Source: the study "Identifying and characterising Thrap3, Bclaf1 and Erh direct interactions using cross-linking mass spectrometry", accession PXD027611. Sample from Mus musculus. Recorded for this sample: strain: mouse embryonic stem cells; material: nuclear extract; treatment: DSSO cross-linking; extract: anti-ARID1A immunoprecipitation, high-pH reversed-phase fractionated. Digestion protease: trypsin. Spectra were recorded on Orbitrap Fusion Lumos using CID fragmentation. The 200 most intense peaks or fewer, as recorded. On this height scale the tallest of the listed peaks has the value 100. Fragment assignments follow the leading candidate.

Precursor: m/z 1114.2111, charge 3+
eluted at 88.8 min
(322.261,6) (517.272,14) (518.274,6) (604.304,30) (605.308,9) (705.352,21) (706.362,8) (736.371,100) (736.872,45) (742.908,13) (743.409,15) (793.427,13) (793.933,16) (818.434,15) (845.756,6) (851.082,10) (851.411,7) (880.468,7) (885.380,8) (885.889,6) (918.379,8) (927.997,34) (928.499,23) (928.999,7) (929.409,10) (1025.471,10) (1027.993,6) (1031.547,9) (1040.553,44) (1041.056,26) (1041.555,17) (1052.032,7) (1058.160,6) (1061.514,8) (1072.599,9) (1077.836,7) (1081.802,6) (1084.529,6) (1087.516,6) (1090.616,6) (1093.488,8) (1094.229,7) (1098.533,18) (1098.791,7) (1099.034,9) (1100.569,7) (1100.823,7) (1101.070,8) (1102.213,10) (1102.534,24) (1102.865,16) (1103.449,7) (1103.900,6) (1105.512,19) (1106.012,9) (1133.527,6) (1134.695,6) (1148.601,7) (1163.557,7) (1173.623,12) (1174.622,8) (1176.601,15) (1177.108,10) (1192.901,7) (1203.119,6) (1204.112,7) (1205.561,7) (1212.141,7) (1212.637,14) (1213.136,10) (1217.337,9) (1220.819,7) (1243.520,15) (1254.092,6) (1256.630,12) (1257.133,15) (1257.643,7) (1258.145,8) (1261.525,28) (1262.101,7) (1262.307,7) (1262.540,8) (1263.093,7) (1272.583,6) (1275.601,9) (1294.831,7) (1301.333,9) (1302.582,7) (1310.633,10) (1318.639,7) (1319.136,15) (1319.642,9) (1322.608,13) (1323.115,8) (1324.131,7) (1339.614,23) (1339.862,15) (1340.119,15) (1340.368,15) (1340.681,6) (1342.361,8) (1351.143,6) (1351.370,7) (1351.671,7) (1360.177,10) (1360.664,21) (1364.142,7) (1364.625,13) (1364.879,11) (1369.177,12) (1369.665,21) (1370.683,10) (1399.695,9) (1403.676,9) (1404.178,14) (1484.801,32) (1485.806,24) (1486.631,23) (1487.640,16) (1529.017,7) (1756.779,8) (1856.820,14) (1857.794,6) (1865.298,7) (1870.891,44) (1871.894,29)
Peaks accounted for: none made
Assignment: no reliable match